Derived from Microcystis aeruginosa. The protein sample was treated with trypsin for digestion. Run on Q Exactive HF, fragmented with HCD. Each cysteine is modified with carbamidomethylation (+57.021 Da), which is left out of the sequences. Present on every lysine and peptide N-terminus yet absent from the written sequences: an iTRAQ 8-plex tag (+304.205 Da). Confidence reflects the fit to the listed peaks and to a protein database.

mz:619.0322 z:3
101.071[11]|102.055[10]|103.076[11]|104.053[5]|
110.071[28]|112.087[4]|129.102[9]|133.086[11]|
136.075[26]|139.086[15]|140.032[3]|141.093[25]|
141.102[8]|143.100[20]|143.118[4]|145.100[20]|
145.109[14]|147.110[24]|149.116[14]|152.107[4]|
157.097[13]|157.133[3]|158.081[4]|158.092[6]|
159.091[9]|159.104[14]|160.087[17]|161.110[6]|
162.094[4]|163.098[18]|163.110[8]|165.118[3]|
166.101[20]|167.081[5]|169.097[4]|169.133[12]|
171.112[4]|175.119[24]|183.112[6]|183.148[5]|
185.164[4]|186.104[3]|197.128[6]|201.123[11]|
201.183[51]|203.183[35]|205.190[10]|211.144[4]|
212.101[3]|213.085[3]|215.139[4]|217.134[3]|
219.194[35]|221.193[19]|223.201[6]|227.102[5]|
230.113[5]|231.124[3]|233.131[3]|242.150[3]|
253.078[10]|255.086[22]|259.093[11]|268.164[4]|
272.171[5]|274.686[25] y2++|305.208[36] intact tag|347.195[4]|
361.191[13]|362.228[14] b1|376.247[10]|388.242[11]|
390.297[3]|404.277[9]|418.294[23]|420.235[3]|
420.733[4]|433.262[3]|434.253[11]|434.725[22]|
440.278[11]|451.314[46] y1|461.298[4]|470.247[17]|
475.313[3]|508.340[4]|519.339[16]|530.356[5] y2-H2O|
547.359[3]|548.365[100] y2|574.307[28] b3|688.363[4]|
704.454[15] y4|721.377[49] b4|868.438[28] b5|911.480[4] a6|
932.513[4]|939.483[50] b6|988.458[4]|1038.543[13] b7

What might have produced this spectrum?
GPDFFAVLGVPK
Probability: 0.99